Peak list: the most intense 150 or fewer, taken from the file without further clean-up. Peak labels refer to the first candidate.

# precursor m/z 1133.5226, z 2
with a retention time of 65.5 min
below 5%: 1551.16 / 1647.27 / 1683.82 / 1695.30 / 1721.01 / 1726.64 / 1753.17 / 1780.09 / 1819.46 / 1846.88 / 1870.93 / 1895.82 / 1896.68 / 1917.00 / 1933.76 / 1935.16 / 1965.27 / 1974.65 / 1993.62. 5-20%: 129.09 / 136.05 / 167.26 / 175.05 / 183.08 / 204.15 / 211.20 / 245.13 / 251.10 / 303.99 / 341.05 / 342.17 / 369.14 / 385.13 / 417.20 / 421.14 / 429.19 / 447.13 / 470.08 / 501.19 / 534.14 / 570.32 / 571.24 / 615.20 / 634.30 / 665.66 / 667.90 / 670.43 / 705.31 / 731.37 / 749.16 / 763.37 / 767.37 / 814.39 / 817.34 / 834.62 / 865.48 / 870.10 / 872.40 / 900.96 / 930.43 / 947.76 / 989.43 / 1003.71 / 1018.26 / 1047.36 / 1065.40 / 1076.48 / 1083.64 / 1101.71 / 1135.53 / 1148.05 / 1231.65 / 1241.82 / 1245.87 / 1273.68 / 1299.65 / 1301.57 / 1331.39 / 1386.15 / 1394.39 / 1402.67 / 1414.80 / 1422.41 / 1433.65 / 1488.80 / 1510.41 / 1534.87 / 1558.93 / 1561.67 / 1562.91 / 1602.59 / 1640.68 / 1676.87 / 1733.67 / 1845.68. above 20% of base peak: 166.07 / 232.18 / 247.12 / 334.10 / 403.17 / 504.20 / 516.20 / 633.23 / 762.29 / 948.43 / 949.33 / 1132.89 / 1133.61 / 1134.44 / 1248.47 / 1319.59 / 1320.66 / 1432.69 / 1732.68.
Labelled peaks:
  175.05 y1
  232.18 y2
  247.12 b2
  334.10 b3
  403.17 b4-H2O
  421.14 b4
  429.19 y4-H2O
  447.13 y4
  504.20 y5
  516.20 b5-H2O
  534.14 b5
  633.23 y6
  634.30 y6 iso1
  705.31 b7
  762.29 y7
  763.37 y7 iso1
  817.34 b8-NH3
  930.43 b9-NH3
  948.43 y8
  949.33 y8 iso1
  1047.36 y9
  1248.47 y11
  1301.57 b13-NH3 or y12-H2O
  1319.59 y12
  1320.66 y12 iso1
  1414.80 y13-H2O
  1432.69 y13
  1433.65 y13 iso1
  1561.67 y14
  1732.68 y16
  1733.67 y16 iso1
Candidate sequences:
#1 VM[Oxidation]SSIGNELANSVWEEGSQGR (prob. 0.99)
Modifications: oxidation on M2
Calculated mass: 2265.0332 Da
Mass error: -1.1 ppm
Explained intensity: 51%
Bonds covered: 16 of 20
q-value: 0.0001
Species: Mus musculus
Order not fixed by the main ion series: V1-M2, G6-N7, N11-S12, S18-Q19

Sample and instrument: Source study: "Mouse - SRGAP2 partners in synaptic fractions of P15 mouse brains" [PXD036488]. The sample was prepared from Mus musculus. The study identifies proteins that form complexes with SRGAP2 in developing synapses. Conditions of this sample: strain: Swiss; material: brain synaptic membrane fraction; time: postnatal day 15; extract: co-immunoprecipitation, on-bead tryptic digest. enzyme=trypsin. The mass spectrometer used was Orbitrap Fusion, with HCD as the fragmentation method. Expect fragment mass errors of up to 0.5 m/z.